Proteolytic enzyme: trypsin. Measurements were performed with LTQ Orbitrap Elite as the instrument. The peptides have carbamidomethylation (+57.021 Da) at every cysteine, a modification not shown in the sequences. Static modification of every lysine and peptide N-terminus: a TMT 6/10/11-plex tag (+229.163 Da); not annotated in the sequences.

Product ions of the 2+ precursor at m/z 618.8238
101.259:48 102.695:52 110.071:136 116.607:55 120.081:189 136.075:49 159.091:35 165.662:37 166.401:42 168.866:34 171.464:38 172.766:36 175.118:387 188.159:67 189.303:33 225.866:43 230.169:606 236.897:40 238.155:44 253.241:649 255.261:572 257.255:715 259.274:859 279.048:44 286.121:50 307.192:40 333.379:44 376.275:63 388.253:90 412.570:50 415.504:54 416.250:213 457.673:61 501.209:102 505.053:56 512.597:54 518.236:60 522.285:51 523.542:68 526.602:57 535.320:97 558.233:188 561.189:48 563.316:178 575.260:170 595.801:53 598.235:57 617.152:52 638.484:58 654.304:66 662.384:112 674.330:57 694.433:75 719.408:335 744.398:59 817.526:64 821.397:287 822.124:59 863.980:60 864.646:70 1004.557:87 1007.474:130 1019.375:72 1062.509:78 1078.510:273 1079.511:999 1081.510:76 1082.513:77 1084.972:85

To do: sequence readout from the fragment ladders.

The neutral mass is 1235.633 Da for the 2+ precursor at m/z 618.8238.

Beginning at water plus a proton (19.018), read the y ions from the C-terminus:
y1 175.118: +156.100 = R
y? 518.236: +343.118 = residues left unassigned
y? 575.260: +57.024 = G
y? 674.330: +99.070 = V
y? 821.397: +147.067 = F
Subtract the last y ion from the whole peptide (MH+): 415.24 = W with the terminal +229.16

Stepping through the b ions from the N-terminus, beginning from a proton (1.007):
b1 416.250: +415.243 = W with the terminal +229.16
b2 563.316: +147.066 = F
b3 662.384: +99.068 = V
b4 719.408: +57.024 = G

These steps get as far as WFVG(343.118 Da)R, leaving the gaps open.

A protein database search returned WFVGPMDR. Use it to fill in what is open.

343.118: PMD, 343.120 by calculation
The peptide's calculated mass is 1235.632 Da.

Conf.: secure
Fragment annotation: immonium F 120.081, immonium W 159.091, y1 175.118, intact tag 230.169, internal GPM 286.121, a1 388.253, b1 416.250, y4-NH3 501.209, y4 518.236, a2 535.320, y5-NH3 558.233, b2 563.316, y5 575.260, b3 662.384, y6 674.330, b4 719.408, y7 821.397